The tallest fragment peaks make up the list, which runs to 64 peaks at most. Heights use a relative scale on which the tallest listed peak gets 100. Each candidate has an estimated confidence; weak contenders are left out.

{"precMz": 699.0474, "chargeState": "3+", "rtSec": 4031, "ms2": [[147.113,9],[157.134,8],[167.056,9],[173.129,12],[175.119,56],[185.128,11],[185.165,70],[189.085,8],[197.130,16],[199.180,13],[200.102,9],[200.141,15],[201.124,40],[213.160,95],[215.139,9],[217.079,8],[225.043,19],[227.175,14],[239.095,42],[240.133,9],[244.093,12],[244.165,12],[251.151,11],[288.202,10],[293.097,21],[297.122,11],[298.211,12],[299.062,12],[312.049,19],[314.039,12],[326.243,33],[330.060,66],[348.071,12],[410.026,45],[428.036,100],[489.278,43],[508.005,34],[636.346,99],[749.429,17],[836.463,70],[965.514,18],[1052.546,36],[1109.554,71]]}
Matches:
1. IVIIANGAAYGSESLFNSLR: 0.99
Chemical formula: C94H151N25O29
Monoisotopic mass: 2094.1110 Da
Precursor error: +4.5 ppm
Intensity explained: 59%
Measured neutral mass: 2094.120 Da
Order not shown by the fragments: I1-V2, I4-Y10, N17-S18
Fragment assignments: 157.13 (int. IA-CO), 173.13 (int. SL-CO), 175.12 (y1), 185.13 (int. IA), 185.17 (a2), 199.18 (int. II-CO), 200.10 (int. GAA), 201.12 (int. SL), 213.16 (b2), 227.18 (int. II), 288.20 (y2), 298.21 (int. IIA), 326.24 (b3), 489.28 (y4), 636.35 (y5), 749.43 (y6), 836.46 (y7), 965.51 (y8), 1052.55 (y9), 1109.55 (y10)

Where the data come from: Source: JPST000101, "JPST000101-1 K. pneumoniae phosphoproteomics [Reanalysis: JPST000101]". Source species: Klebsiella pneumoniae. Bacterial proteins digested, phosphopeptides enriched, analysed by LC-MS/MS on a TripleTOF 5600. Sample conditions: extract: phosphopeptide enrichment. Proteins were subjected to digestion with trypsin. Spectrometer: TripleTOF 5600.